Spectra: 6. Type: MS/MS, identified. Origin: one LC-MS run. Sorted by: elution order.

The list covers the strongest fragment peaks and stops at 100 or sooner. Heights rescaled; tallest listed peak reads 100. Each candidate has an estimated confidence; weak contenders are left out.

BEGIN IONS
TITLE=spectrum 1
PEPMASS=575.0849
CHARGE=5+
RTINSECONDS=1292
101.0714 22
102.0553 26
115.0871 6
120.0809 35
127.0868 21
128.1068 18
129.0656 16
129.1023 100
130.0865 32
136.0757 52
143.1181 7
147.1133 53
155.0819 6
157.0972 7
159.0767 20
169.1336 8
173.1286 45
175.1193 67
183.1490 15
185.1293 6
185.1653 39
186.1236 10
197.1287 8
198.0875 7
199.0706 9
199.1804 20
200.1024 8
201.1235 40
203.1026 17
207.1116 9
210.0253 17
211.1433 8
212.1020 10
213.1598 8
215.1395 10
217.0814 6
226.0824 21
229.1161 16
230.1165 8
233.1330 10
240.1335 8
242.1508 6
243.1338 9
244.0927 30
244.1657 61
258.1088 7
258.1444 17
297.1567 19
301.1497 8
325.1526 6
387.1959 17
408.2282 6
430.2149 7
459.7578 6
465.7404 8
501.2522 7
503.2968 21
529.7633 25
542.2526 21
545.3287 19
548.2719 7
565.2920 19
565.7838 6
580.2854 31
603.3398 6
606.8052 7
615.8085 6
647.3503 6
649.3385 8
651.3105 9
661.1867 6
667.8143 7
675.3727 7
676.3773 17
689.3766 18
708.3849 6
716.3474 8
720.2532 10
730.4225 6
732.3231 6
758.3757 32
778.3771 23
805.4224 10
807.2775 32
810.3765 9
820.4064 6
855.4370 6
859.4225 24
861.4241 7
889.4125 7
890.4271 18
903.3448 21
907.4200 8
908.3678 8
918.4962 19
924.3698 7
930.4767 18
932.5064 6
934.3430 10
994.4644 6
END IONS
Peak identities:
175.12,y1 +R
387.20,y3 +PD
758.38,y7
859.42,y8 +T
430.21,y8(2+)
930.48,y9 +A
465.74,y9(2+)
501.25,y10(2+) +A
529.76,y11(2+) +G
580.29,y12(2+) +T
615.81,y13(2+) +A
889.41,b8
861.42,b26(3+)
606.81,y13-18(2+)
203.10,a2
101.07,Q immonium
102.06,E immonium
Best match: TEGKTDEKPIEDAQVATGAATGGEKPDR
Est. probability: 90%
Molecular formula: C118H195N35O48
Precursor error: -0.4 ppm
Share of listed intensity explained: 20%
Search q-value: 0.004
Termini: one end was not made by the enzyme

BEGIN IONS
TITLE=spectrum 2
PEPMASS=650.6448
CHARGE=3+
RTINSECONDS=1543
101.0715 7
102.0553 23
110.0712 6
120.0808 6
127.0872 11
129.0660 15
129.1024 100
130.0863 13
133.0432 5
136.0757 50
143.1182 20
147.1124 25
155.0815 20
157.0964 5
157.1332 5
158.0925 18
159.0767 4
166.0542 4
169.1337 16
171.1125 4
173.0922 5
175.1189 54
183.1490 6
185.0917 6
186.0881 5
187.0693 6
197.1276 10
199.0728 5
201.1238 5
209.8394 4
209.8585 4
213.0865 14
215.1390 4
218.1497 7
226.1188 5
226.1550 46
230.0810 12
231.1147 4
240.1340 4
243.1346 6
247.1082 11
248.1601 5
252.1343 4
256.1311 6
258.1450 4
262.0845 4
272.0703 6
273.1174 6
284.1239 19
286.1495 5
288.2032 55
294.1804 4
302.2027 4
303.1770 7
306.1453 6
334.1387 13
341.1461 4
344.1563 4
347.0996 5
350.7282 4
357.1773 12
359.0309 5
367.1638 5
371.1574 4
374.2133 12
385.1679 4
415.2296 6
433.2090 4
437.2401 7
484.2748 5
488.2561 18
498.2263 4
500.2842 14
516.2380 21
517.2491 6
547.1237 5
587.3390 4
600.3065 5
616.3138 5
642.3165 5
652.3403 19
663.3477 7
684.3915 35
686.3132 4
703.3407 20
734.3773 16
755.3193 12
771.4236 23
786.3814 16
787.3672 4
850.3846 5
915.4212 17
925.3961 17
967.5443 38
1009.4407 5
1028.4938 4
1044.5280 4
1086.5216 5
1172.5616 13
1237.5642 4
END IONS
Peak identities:
175.12,y1 +R
303.18,y2 +Q
374.21,y3 +A
488.26,y4 +N
616.31,y5 +Q
703.34,y6 +S
850.38,y7 +M[Oxidation]
159.08,b2 +AS
273.12,b3 +N
344.16,b4 +A
158.09,y1-17
286.15,y2-17
686.31,y6-17
786.38,y7-64
915.42,y8-64
1172.56,y11-64
101.07,Q immonium
102.06,E immonium
Best match: ASNAGGVGVSGLEM[Oxidation]SQNAQR via the M+1 peak
Est. probability: 90%
Molecular formula: C76H129N27O31S
Share of listed intensity explained: 20%
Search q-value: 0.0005

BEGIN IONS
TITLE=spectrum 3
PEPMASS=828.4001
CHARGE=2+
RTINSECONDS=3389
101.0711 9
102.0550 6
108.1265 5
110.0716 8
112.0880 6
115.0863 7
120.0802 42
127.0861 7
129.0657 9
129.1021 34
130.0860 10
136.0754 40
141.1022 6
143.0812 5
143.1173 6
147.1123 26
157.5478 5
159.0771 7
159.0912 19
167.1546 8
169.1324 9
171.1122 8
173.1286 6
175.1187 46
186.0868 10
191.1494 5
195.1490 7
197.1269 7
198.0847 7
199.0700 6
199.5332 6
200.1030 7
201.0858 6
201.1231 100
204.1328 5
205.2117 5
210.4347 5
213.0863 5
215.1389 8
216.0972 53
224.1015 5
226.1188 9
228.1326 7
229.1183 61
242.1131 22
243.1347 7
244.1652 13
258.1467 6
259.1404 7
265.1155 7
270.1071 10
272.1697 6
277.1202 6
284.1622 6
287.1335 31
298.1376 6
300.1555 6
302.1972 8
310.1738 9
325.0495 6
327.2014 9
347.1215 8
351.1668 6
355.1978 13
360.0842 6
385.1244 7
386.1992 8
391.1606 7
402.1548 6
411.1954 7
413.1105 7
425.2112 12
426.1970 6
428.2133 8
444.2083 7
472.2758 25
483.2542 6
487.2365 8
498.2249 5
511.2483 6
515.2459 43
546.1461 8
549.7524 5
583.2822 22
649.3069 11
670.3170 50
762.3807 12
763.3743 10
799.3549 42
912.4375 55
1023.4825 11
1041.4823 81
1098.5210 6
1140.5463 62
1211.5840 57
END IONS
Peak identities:
175.12,y1 +R
425.21,y3 +SY
583.28,y5 +SA
670.32,y6 +S
799.35,y7 +E
912.44,y8 +L
1041.48,y9 +E
1140.55,y10 +V
1211.58,y11 +A
229.12,b2 +DI
444.21,b4 +SQ
515.25,b5 +A
1023.48,y9-18
298.14,b3-18
426.20,b4-18
498.22,b5-17
201.12,a2
143.12,int AV-28
159.08,int SA
171.11,int AV
200.10,int QA
215.14,int EL-28
216.10,int SQ
243.13,int EL
287.13,int SQA
300.16,int AVE
428.21,int QAVE
101.07,Q immonium
102.06,E immonium
112.09,R-17 immonium
136.08,Y immonium
Best match: DISQAVELESSASYR via the M+1 peak
Est. probability: 99%
Molecular formula: C69H111N19O28
Share of listed intensity explained: 60%
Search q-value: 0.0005

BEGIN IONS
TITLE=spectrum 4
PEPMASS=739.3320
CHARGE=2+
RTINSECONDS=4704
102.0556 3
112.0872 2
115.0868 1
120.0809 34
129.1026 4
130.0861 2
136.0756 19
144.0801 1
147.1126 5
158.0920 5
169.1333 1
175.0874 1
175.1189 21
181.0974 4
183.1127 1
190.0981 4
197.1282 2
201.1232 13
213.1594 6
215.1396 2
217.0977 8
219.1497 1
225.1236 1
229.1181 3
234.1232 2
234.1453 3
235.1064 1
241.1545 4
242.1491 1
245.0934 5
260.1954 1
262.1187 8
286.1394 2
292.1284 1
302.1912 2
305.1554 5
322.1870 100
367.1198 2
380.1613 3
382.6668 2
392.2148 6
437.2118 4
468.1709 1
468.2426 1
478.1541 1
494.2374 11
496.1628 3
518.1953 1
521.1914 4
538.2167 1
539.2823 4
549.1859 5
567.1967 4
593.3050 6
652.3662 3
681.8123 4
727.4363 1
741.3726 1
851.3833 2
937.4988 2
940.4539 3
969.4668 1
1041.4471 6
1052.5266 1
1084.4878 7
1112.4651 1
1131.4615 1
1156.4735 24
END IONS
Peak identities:
175.12,y1 +R
322.19,y2 +F
437.21,y3 +D
494.24,y4 +G
593.31,y5 +V
940.45,y8 +AEF
681.81,y12(2+)
229.12,b2 +DL
538.22,b5 +TGE[Cation:Na]
1041.45,b10
1156.47,b11 +D
158.09,y1-17
305.16,y2-17
1131.46,y10-17
201.12,a2
197.13,int LT-18
215.14,int LT
102.06,E immonium
112.09,R-17 immonium
120.08,F immonium
Best match: DLTGEAEFVGDFR with a sodium ion in place of a proton (+21.982 Da); the site is not settled
Est. probability: 90%

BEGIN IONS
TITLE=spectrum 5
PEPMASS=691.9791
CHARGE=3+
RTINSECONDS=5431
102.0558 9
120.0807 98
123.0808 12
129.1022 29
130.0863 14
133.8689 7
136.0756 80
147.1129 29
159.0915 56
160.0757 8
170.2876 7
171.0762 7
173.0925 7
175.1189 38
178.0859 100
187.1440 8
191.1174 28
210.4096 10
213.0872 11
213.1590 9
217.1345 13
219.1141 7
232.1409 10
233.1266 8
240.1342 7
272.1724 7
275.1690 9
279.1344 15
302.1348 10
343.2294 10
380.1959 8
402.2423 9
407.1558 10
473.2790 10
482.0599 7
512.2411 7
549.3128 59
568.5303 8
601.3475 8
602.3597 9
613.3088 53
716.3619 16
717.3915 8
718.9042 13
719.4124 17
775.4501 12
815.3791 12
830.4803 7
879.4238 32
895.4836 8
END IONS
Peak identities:
175.12,y1 +R
232.14,y2 +G
402.24,y4 +AV
473.28,y5 +A
601.35,y6 +Q
716.36,y7 +D
879.42,y8 +Y
219.11,b2 +AF
191.12,a2
173.09,int TA
302.13,int TAE
407.16,int YDQ
102.06,E immonium
120.08,F immonium
136.08,Y immonium
159.09,W immonium
Best match: AFDTAEADWWYDQAAVGR via the M+2 peak
Est. probability: 90%
Molecular formula: C94H126N24O30
Share of listed intensity explained: 44%
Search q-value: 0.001

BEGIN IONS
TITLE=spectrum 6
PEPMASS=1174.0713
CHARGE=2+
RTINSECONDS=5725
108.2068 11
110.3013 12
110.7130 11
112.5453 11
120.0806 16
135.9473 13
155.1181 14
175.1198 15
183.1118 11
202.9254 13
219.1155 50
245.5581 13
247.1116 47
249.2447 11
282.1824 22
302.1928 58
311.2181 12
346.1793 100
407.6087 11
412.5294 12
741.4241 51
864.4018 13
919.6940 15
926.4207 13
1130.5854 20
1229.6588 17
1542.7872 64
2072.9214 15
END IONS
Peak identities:
175.12,y1 +R
741.42,y6
1130.59,y9 +QFN
1229.66,y10 +V
1542.79,y13 +PSE
247.11,b2 +M[Oxidation]V
346.18,b3 +V
183.11,b2-64
282.18,b3-64
219.12,a2
120.08,F immonium
Best match: M[Oxidation]VVIDDDPSEVQFNPENLIR via the M+1 peak
Est. probability: 90%
Molecular formula: C101H160N26O36S
Share of listed intensity explained: 61%
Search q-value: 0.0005

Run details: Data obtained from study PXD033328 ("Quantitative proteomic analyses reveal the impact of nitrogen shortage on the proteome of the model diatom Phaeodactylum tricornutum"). The sample was obtained from Phaeodactylum tricornutum. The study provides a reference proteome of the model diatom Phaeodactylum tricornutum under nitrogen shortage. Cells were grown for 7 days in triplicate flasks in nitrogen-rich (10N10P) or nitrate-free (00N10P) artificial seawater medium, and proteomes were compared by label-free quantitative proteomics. The sample: strain: Pt1 CCMP2561; material: cells; time: 7 days. The peptides result from digestion with trypsin. Recorded with HCD fragmentation (instrument: Q Exactive HF).